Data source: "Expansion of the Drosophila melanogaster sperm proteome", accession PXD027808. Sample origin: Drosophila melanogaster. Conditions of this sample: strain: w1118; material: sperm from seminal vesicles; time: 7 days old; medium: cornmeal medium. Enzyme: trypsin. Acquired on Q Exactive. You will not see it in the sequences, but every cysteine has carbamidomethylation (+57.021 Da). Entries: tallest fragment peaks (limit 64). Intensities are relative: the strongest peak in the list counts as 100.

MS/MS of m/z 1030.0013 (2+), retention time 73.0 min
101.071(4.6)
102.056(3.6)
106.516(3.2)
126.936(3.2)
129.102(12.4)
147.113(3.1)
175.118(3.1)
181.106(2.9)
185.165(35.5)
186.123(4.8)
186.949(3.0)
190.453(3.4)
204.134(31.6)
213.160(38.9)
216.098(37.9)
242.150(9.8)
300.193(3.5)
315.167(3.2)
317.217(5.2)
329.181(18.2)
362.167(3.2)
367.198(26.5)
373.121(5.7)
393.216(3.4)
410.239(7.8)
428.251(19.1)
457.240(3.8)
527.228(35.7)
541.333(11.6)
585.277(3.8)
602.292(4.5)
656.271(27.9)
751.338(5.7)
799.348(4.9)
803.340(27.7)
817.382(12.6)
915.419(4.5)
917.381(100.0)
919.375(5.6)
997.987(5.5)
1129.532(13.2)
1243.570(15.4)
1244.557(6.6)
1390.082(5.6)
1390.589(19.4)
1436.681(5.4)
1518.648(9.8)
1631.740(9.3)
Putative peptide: IVSQLQM[Oxidation]NVINFECYGK
Estimated confidence: 99%
PTMs: oxidation on M7; Elemental formula: C90H143N23O28S2; Error: -1.6 ppm; Explained intensity: 80%
Explained peaks:
101.071(4.6) = imm. Q
102.056(3.6) = imm. E
106.516(3.2) = ?
126.936(3.2) = ?
129.102(12.4) = y1-H2O
147.113(3.1) = y1
175.118(3.1) = ?
181.106(2.9) = ?
185.165(35.5) = a2
186.123(4.8) = y2-H2O
186.949(3.0) = ?
190.453(3.4) = ?
204.134(31.6) = y2
213.160(38.9) = b2
216.098(37.9) = internal SQ
242.150(9.8) = internal QL
300.193(3.5) = b3
315.167(3.2) = internal VSQ
317.217(5.2) = ?
329.181(18.2) = internal SQL
362.167(3.2) = ?
367.198(26.5) = y3
373.121(5.7) = ?
393.216(3.4) = ?
410.239(7.8) = b4-H2O
428.251(19.1) = b4
457.240(3.8) = internal SQLQ
527.228(35.7) = y4
541.333(11.6) = b5
585.277(3.8) = ?
602.292(4.5) = ?
656.271(27.9) = y5
751.338(5.7) = ?
799.348(4.9) = ?
803.340(27.7) = y6
817.382(12.6) = ?
915.419(4.5) = y15-NH3²⁺
917.381(100.0) = y7
919.375(5.6) = ?
997.987(5.5) = ?
1129.532(13.2) = y9
1243.570(15.4) = y10
1244.557(6.6) = ?
1390.082(5.6) = ?
1390.589(19.4) = ?
1436.681(5.4) = ?
1518.648(9.8) = ?
1631.740(9.3) = y13